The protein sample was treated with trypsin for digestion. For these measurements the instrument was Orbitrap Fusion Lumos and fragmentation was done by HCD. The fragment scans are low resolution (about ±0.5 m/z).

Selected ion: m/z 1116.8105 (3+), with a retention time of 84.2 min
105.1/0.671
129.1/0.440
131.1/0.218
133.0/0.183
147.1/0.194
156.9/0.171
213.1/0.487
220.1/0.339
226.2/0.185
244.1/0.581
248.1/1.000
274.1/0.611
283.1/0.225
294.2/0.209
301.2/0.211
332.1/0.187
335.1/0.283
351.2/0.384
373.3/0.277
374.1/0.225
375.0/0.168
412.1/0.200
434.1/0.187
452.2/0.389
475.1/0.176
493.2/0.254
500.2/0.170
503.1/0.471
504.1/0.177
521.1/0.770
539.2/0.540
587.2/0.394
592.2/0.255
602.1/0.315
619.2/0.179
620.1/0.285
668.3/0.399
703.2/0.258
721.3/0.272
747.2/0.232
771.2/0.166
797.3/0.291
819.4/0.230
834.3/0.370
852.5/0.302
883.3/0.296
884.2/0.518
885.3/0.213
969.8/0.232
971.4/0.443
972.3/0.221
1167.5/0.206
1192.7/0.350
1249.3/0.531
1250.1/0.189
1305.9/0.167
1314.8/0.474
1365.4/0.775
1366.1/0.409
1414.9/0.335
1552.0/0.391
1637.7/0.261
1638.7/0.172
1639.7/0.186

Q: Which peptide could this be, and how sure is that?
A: {"SC(cam)SGEVTMLC(cam)SAGAGDKPEEDPVSSEESTGFK": "99%"}

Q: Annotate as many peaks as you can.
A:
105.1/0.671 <unassigned>
129.1/0.440 <y1-H2O>
131.1/0.218 <unassigned>
133.0/0.183 <unassigned>
147.1/0.194 <y1>
156.9/0.171 <unassigned>
213.1/0.487 <unassigned>
220.1/0.339 <a2>
226.2/0.185 <unassigned>
244.1/0.581 <unassigned>
248.1/1.000 <b2>
274.1/0.611 <unassigned>
283.1/0.225 <unassigned>
294.2/0.209 <y2>
301.2/0.211 <unassigned>
332.1/0.187 <unassigned>
335.1/0.283 <b3>
351.2/0.384 <y3>
373.3/0.277 <unassigned>
374.1/0.225 <unassigned>
375.0/0.168 <unassigned>
412.1/0.200 <unassigned>
434.1/0.187 <unassigned>
452.2/0.389 <y4>
475.1/0.176 <unassigned>
493.2/0.254 <a5>
500.2/0.170 <unassigned>
503.1/0.471 <b5-H2O>
504.1/0.177 <b5-H2O M+1>
521.1/0.770 <b5>
539.2/0.540 <y5>
587.2/0.394 <unassigned>
592.2/0.255 <a6>
602.1/0.315 <unassigned>
619.2/0.179 <unassigned>
620.1/0.285 <b6>
668.3/0.399 <y6>
703.2/0.258 <b7-H2O>
721.3/0.272 <b7>
747.2/0.232 <unassigned>
771.2/0.166 <unassigned>
797.3/0.291 <y7>
819.4/0.230 <y15++>
834.3/0.370 <b8-H2O>
852.5/0.302 <unassigned>
883.3/0.296 <y16++>
884.2/0.518 <y8>
885.3/0.213 <y8 M+1>
969.8/0.232 <y18++ or b19++>
971.4/0.443 <y9>
972.3/0.221 <y9 M+1>
1167.5/0.206 <y11>
1192.7/0.350 <y23++>
1249.3/0.531 <y24++>
1250.1/0.189 <unassigned>
1305.9/0.167 <unassigned>
1314.8/0.474 <y25++>
1365.4/0.775 <y26++>
1366.1/0.409 <unassigned>
1414.9/0.335 <y27++>
1552.0/0.391 <unassigned>
1637.7/0.261 <y15>
1638.7/0.172 <y15 M+1>
1639.7/0.186 <unassigned>

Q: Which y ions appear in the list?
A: y1, y2, y3, y4, y5, y6, y7, y8, y9, y11, y15, y16, y23, y24, y25, y26 and y27.

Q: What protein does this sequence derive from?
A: PWWP domain-containing DNA repair factor 3A (Pwwp3a, Q6DID5), residues 322 to 353.

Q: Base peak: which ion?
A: The signal at m/z 248.1 is annotated b2: the first 2 residues (SC), charge 1+.